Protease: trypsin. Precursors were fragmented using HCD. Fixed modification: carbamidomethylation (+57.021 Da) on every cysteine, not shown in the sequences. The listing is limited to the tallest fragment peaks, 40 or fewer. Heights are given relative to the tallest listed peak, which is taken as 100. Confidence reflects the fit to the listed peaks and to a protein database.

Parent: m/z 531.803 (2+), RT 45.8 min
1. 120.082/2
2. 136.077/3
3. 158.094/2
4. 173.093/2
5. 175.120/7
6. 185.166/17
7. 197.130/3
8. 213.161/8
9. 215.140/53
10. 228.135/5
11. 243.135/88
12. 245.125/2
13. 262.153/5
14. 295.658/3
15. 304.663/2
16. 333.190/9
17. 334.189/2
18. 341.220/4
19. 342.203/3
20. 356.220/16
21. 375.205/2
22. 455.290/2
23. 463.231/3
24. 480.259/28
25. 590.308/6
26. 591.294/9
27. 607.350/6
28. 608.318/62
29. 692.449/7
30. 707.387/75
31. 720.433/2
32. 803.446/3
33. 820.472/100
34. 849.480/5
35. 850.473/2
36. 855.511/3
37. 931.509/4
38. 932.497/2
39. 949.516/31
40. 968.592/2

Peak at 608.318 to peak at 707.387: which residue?
Taking the difference yields 99.069, in agreement with valine (V), residue mass 99.068.

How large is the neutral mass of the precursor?
Applying (m/z − 1.00728) × 2 yields 1061.591 Da.

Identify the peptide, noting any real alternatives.
IEIVQFASR, probability 0.99

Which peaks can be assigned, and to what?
{"y7": 820.472, "b2": 243.135, "y6": 707.387, "y5": 608.318, "a2": 215.140, "y8": 949.516, "y4": 480.259, "int. IV-CO": 185.166, "b3": 356.220, "y5-NH3": 591.294, "y3": 333.190, "int. IV": 213.161, "y1": 175.120, "y5-H2O": 590.308, "y2": 262.153, "int. VQ": 228.135, "y8-H2O": 931.509, "int. IVQ": 341.220, "y5-H2O++": 295.658, "y4-NH3": 463.231, "y7-NH3": 803.446, "int. EIV": 342.203, "y8-NH3": 932.497, "y2-NH3": 245.125, "y1-NH3": 158.094, "y5++": 304.663, "int. VQF": 375.205, "imm F": 120.082, "b4": 455.290}

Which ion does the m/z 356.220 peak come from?
m/z 356.220 is due to b3, that is, the first 3 residues (IEI), charge 1+.

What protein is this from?
Mediator of RNA polymerase II transcription subunit 14 (MED14, O60244), residues 83 to 91.